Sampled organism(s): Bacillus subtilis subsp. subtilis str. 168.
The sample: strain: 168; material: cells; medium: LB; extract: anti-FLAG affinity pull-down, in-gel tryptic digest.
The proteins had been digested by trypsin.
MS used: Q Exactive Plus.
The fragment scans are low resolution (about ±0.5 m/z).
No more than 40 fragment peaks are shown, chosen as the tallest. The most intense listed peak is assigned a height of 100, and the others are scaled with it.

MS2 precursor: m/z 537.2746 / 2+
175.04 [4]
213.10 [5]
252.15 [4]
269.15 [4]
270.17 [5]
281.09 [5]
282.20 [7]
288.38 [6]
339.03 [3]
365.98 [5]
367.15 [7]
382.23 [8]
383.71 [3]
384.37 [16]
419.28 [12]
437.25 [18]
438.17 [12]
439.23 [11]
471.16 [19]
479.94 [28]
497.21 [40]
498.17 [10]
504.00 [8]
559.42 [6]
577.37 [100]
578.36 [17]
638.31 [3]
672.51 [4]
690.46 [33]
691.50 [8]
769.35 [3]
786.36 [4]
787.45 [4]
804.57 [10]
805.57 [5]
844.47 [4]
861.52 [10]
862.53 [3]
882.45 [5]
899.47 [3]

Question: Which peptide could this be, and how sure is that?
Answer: DPGNLGTMIR, very strong, 99%

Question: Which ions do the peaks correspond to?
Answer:
y1	175.04
y2	288.38
y3	419.28
y5	577.37
y6	690.46
y7	804.57
y8	861.52
y9^2	479.94
b2	213.10
b3	270.17
b4	384.37
b5	497.21
b8	786.36
b9	899.47
y5-H2O	559.42
y6-H2O	672.51
y8-NH3	844.47
b3-H2O	252.15
b4-NH3	367.15
b7-NH3	638.31
b8-NH3	769.35
b9-NH3	882.45
b5 isotope	498.17
y5 isotope	578.36
y6 isotope	691.50
y7 isotope	805.57
y8 isotope	862.53

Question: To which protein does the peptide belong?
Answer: 23S rRNA (guanosine(2553)-2'-O)-methyltransferase RlmP (rlmP, P94538), residues 114 to 123.

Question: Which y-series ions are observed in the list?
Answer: y1, y2, y3, y5, y6, y7, y8 and y9.

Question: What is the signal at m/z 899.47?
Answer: m/z 899.47 = b9; the first 9 residues (DPGNLGTMI), charge 1+.

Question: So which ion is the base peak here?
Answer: m/z 577.37 is y5: the last 5 residues (GTMIR), charge 1+.